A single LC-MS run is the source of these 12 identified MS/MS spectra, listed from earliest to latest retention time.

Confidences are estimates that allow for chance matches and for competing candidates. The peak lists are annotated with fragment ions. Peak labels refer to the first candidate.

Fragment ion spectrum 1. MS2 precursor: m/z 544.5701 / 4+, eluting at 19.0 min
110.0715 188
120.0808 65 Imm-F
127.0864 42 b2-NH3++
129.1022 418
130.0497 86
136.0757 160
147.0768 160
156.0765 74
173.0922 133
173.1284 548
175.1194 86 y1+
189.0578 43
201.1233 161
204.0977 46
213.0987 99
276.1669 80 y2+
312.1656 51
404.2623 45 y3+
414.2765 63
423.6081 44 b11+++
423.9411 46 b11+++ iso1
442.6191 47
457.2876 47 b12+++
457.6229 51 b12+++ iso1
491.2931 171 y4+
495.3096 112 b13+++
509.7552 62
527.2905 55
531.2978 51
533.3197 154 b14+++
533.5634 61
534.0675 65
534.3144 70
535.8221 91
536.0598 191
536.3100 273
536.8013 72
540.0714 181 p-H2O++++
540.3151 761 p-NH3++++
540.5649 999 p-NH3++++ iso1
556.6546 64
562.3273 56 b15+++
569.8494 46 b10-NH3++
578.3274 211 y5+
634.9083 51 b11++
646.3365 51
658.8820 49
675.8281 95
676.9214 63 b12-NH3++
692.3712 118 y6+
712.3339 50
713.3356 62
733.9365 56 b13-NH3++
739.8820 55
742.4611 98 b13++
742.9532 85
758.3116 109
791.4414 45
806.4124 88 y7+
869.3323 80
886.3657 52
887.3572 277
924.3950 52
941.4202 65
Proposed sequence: LRARGKRLGFITNNSSKTR
Conf.: 0.90
Other contenders: none close
Mods: none; Formula: C92H163N35O26; Monoisotopic mass: 2174.2509 Da

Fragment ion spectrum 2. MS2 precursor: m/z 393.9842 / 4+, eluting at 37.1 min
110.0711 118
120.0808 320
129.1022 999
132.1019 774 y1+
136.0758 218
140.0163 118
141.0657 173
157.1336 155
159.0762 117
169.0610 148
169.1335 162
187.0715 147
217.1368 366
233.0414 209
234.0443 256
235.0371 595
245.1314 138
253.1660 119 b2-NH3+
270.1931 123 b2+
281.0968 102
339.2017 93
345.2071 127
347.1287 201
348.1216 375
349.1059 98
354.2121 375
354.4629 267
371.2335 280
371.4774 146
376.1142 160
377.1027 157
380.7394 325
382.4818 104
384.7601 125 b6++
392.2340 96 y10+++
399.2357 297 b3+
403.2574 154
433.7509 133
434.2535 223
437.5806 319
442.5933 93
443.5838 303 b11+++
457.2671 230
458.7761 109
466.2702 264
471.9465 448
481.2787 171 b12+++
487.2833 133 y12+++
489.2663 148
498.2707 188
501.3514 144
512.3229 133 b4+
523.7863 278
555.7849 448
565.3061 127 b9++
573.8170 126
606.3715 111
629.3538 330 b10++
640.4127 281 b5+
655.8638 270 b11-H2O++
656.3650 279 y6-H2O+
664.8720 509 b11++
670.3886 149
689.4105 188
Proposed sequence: LRELKKMDDKALL
Conf.: 0.99
Other contenders: none close
Mods: none; Formula: C69H125N19O20S; Monoisotopic mass: 1571.9069 Da

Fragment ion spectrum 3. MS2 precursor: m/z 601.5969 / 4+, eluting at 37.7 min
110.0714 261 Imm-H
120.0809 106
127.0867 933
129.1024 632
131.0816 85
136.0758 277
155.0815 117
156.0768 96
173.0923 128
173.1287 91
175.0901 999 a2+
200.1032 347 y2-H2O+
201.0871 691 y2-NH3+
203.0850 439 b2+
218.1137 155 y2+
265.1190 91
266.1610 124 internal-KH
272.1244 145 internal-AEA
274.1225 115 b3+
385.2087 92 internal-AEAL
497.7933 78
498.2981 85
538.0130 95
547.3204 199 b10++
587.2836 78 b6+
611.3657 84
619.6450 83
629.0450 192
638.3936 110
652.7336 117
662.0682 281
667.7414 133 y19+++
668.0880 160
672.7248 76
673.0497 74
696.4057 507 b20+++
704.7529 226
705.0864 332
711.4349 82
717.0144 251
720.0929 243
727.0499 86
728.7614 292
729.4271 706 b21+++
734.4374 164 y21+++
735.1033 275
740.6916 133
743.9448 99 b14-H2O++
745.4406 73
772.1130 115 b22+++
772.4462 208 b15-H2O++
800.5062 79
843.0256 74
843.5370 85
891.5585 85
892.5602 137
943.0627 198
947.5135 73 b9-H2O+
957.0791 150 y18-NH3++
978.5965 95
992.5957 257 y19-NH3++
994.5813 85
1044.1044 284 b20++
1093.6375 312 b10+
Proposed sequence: AMAEALIKHKPSVKGRAQLGVQA
Conf.: 0.90
Other contenders: none close
Mods: none; Formula: C105H183N33O29S; Monoisotopic mass: 2402.3580 Da

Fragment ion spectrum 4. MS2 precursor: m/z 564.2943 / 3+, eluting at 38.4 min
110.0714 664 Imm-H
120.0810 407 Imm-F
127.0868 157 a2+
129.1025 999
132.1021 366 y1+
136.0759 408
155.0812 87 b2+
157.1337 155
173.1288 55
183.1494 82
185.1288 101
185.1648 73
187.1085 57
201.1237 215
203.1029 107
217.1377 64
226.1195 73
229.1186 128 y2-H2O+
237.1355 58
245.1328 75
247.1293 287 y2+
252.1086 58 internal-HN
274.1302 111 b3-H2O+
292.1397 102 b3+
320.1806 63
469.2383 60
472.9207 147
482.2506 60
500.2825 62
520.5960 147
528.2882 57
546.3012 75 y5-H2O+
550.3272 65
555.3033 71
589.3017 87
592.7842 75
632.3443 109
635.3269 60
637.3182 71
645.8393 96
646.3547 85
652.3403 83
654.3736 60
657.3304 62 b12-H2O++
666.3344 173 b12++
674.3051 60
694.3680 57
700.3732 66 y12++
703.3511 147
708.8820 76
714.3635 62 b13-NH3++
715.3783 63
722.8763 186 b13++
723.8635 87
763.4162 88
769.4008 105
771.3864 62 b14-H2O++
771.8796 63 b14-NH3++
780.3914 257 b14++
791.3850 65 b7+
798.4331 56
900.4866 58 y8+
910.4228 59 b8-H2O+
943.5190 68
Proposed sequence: GPHNEQKHKAGFLDL
Conf.: 0.90
Other contenders: none close
Mods: none; Formula: C75H115N23O22; Monoisotopic mass: 1689.8587 Da

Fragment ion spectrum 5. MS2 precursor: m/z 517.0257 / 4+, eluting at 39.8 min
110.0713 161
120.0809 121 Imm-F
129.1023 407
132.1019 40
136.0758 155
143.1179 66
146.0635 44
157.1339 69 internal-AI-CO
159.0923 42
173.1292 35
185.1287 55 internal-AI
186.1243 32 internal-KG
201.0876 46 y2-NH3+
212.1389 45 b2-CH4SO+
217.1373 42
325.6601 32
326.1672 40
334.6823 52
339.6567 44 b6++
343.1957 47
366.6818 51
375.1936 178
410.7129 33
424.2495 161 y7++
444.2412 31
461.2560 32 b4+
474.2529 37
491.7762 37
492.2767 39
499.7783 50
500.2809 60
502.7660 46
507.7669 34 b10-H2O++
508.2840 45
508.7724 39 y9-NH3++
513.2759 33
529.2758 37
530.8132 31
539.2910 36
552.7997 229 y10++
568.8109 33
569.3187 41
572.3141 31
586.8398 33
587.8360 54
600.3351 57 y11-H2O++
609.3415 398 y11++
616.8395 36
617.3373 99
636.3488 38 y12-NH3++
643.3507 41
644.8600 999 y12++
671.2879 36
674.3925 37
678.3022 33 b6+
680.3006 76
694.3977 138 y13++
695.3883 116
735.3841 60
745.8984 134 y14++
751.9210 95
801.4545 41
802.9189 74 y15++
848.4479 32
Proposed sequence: M(ox)KGKNCVAIAADRRFGIQA
Conf.: 0.90
Other contenders: none close
Mods: oxidation on M1; Formula: C87H149N29O25S2; Monoisotopic mass: 2064.0721 Da

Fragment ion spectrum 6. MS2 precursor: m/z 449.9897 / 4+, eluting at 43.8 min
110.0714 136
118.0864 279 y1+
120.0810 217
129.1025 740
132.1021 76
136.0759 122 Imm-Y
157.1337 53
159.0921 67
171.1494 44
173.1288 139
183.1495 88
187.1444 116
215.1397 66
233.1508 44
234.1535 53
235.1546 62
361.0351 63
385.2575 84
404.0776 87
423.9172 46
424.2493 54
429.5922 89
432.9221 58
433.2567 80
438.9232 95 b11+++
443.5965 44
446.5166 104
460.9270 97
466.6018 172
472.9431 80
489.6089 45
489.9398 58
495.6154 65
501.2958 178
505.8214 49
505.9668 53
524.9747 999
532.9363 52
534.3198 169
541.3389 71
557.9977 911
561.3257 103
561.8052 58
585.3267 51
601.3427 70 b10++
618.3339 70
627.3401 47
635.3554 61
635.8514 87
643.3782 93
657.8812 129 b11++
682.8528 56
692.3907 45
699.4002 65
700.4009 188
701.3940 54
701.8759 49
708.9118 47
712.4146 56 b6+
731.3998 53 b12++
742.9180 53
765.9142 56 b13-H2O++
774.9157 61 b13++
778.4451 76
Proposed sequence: KEGRQIKPYTLM(ox)SMV
Conf.: 0.85
Other contenders: none close
Mods: oxidation on M12; Formula: C78H133N21O23S2; Monoisotopic mass: 1795.9325 Da

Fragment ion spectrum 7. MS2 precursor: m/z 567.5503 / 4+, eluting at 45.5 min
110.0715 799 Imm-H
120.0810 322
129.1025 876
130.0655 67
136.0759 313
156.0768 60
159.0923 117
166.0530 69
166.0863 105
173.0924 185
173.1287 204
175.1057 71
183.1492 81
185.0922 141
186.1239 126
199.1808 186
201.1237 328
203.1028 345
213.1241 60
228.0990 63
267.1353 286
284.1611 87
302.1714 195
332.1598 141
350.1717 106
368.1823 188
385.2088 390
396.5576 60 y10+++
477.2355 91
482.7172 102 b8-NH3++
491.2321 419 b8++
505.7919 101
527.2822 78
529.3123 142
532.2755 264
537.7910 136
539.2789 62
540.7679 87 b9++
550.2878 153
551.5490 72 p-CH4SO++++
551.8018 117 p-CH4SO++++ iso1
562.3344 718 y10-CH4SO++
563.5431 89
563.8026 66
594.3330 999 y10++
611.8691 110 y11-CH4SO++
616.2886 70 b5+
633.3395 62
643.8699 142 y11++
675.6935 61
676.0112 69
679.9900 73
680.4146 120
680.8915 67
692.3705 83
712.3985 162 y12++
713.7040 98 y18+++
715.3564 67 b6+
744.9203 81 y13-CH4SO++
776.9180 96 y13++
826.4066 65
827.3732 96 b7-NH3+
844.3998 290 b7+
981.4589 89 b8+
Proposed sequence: KNMQNVEHVPLSLDRAM(ox)RL
Conf.: 0.90
Other contenders: none close
Mods: oxidation on M17; Formula: C95H163N31O29S2; Monoisotopic mass: 2266.1674 Da

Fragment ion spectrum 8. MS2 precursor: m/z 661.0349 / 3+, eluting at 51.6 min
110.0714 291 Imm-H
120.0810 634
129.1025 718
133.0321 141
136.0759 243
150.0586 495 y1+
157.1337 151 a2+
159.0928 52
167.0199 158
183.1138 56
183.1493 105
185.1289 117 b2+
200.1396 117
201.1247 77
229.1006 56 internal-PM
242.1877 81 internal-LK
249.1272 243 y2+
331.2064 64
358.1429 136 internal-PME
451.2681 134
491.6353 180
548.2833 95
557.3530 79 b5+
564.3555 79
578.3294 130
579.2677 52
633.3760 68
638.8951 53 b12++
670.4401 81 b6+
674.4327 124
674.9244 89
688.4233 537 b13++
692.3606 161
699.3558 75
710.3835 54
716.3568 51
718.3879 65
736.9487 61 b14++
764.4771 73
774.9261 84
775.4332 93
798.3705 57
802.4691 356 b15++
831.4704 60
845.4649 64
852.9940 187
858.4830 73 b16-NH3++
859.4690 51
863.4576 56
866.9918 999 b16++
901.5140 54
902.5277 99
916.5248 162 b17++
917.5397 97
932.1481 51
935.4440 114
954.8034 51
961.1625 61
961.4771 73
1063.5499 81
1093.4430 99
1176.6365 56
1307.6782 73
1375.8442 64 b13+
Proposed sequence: ALLKMLKHGRAGVPMEVM
Conf.: 0.99
Other contenders: none close
Mods: none; Formula: C87H153N25O21S3; Monoisotopic mass: 1980.0835 Da

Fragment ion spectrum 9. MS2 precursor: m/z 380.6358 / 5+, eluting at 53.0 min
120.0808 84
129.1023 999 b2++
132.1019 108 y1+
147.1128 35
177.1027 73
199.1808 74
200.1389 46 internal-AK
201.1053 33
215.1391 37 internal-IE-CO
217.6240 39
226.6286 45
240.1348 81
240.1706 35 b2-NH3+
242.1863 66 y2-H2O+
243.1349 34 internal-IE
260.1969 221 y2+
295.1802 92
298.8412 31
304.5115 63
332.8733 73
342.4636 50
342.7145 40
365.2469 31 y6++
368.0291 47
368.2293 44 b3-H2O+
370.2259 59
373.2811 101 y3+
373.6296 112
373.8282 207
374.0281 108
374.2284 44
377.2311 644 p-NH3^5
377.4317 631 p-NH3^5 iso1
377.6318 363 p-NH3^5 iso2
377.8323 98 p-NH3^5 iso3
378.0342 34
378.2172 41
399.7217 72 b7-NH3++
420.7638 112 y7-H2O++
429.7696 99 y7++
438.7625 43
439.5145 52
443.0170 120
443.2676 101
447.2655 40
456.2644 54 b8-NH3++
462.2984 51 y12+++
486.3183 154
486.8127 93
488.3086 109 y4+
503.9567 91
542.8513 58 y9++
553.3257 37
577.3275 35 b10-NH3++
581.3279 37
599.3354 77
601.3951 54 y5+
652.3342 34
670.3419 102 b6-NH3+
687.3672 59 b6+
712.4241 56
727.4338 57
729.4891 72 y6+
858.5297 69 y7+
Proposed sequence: KKEETAKLIEKLDIKL
Conf.: 0.99
Other contenders: none close
Mods: none; Formula: C86H155N21O26; Monoisotopic mass: 1898.1452 Da

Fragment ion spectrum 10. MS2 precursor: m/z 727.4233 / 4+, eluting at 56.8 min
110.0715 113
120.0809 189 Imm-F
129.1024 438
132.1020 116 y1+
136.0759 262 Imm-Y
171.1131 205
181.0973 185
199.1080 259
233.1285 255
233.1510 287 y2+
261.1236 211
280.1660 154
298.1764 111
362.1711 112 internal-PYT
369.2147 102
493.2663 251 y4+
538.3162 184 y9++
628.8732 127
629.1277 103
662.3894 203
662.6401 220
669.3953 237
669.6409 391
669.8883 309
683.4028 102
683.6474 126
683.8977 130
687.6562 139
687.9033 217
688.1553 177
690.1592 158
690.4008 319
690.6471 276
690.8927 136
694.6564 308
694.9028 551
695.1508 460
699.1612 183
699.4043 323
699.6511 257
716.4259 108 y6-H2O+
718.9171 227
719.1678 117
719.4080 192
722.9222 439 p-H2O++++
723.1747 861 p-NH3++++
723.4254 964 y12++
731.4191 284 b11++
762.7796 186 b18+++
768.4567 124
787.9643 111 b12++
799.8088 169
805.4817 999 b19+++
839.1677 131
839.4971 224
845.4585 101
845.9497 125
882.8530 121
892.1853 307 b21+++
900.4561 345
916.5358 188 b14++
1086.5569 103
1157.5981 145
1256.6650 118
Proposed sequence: QRLKFRLNLYELKEGRQIKPYTL
Conf.: 0.90
Other contenders: none close
Mods: none; Formula: C134H220N38O34; Monoisotopic mass: 2905.6654 Da
Another precursor seems to contribute: PTVASVPHSIINGY (2+), giving b2+ 199.1080, b3+ 298.1764, b4+ 369.2147, y8+ 900.4561, y10+ 1086.5569, y11+ 1157.5981, y12+ 1256.6650

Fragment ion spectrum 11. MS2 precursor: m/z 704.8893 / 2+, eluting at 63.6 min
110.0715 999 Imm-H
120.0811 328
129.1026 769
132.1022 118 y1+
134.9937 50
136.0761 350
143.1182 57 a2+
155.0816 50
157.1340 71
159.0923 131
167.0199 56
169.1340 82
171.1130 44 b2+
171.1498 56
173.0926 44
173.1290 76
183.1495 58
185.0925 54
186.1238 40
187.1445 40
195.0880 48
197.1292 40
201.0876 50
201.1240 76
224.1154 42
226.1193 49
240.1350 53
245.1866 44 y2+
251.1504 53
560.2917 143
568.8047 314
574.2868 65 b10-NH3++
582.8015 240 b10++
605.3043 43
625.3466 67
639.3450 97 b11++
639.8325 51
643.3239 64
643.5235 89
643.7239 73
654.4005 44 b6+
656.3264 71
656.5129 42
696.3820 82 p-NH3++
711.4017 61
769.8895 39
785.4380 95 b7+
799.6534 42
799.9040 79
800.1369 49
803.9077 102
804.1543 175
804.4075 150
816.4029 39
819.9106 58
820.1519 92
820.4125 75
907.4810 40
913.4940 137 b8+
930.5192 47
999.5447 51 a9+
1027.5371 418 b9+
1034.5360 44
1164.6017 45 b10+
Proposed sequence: GIIRDVMQNHLL
Conf.: 0.99
Other contenders: none close
Mods: none; Formula: C61H105N19O17S; Monoisotopic mass: 1407.7657 Da

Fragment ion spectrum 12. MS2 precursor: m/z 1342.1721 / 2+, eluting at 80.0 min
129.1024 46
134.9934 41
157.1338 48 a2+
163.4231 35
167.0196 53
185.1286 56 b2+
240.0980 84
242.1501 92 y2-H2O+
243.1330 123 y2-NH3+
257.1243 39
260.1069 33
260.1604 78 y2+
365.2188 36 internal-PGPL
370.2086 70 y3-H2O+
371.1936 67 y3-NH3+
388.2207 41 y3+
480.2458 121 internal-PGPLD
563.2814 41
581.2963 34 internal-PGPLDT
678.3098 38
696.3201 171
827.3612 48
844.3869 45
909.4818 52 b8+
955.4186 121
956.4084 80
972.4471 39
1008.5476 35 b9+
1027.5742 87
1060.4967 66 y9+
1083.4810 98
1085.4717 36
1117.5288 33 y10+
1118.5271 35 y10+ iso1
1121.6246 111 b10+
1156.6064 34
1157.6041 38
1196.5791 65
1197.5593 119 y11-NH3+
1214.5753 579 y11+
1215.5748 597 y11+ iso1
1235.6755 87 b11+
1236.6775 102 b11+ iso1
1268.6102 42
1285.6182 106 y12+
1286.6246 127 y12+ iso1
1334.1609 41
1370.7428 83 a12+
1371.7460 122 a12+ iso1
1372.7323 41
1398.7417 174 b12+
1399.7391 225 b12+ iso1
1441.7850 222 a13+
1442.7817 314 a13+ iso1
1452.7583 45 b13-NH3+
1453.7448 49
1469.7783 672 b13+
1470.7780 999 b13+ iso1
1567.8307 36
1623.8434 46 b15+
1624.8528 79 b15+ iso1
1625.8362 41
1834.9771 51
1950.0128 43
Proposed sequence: ALEEPNVRVLNYAPGPLDTDMQQL
Conf.: 0.90
Other contenders: none close
Mods: none; Formula: C117H187N31O39S; Monoisotopic mass: 2682.3323 Da

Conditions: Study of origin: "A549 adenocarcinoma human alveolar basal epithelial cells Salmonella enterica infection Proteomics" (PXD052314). The study's record names Escherichia coli and Homo sapiens. Experimental condition: strain: A549; material: cells. The peptides under study were measured in the absence of a protease digestion step. Spectra were recorded on Orbitrap Exploris 480 using HCD fragmentation.